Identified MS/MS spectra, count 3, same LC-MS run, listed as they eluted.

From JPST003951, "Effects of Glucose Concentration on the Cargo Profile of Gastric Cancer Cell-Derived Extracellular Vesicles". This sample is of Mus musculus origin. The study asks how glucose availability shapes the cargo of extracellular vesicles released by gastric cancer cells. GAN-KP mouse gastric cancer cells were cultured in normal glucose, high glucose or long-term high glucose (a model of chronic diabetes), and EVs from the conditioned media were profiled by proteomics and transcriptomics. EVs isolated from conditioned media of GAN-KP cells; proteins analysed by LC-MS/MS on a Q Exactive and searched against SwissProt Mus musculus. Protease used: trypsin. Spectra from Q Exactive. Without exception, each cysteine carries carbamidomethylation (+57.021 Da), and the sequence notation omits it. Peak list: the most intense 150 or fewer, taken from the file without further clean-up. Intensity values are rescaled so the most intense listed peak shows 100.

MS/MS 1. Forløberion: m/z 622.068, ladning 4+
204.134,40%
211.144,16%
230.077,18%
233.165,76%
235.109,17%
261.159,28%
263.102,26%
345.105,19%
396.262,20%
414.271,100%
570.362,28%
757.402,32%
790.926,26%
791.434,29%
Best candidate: DNDFIYHDRVPDLKDLDPIGK
Posterior probability: 0.90
Could also be: n/a
Protein: Programmed cell death 6-interacting protein (Pdcd6ip, Q9WU78)
Explained peaks: 204.134 is y2; 211.144 is int PI; 230.077 is b2; 233.165 is int FI-CO; 235.109 is int DF-CO; 261.159 is int FI; 263.102 is int DF; 345.105 is b3; 396.262 is y4-H2O; 414.271 is y4; 757.402 is y7; 790.926 is y14(2+); 791.434 is y14(2+) iso1

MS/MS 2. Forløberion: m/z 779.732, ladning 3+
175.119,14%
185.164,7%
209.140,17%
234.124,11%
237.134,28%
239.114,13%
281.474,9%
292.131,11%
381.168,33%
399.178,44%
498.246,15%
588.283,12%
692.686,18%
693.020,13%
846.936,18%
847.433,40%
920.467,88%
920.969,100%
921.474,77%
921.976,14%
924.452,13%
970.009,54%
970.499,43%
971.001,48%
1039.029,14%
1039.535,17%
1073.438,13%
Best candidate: NFHVFYQLLEGGEEETLRR
Posterior probability: 0.90
Could also be: n/a
Protein: Unconventional myosin-Ic (Myo1c, Q9WTI7)
Explained peaks: 175.119 is y1; 209.140 is int HV-CO; 234.124 is a2; 237.134 is int HV; 292.131 is int YQ; 381.168 is b3-H2O; 399.178 is b3; 498.246 is b4; 588.283 is y10(2+); 692.686 is y17(3+); 693.020 is y17(3+) iso1; 846.936 is y14(2+); 920.467 is y15(2+); 920.969 is y15(2+) iso1; 921.474 is y15(2+) iso2; 921.976 is y15(2+) iso3; 970.009 is y16(2+)

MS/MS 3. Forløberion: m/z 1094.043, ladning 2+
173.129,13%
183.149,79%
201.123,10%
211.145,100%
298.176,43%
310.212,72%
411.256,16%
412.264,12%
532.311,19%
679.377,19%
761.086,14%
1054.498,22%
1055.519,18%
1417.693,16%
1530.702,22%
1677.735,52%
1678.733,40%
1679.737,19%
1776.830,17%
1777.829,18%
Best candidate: SLPIVFDDFVDMEFGTGAVK
Posterior probability: 0.90
Could also be: n/a
Protein: Valine--tRNA ligase (Vars1, Q9Z1Q9)
Explained peaks: 173.129 is a2; 183.149 is int LP-CO; 201.123 is b2; 211.145 is int LP; 298.176 is b3; 310.212 is int PIV; 411.256 is b4; 532.311 is y6; 679.377 is y7; 1054.498 is y10; 1530.702 is y14; 1677.735 is y15; 1678.733 is y15 iso1; 1679.737 is y15 iso2; 1776.830 is y16; 1777.829 is y16 iso1